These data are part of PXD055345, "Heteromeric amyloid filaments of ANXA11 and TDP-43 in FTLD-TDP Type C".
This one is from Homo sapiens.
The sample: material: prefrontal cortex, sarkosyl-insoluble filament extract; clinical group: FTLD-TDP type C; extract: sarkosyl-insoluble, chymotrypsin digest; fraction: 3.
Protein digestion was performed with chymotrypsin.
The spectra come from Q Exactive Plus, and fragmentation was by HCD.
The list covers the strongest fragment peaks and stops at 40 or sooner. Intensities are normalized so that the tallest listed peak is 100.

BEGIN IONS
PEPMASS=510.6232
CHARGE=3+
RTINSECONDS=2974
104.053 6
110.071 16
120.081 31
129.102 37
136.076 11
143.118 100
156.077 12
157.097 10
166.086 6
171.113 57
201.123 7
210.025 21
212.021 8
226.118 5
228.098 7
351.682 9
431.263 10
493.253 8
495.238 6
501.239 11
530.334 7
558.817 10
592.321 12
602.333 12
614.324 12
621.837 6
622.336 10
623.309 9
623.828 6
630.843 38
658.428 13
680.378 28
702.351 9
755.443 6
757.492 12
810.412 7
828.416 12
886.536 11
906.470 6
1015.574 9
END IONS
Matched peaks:
129.102 → internal VG-CO
143.118 → a2
157.097 → internal VG
171.113 → b2
431.263 → y4
530.334 → y5
558.817 → y10^2
602.333 → y11^2
621.837 → y12-H2O^2
622.336 → y12-NH3^2
630.843 → y12^2
658.428 → y6
680.378 → y13^2
757.492 → y7
886.536 → y8
1015.574 → y9
Candidate sequences:
  AVVGSTEEVKVGNKL (99%)
Mods: none
Formula: C66H116N18O23
Monoisotopic mass: 1528.8461 Da
Share of listed intensity explained: 60%
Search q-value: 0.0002
Protein match: Septin-8 (SEPTIN8, Q92599)
Organism: Homo sapiens
Residues whose order the peaks leave open: A1-V2, G12-L15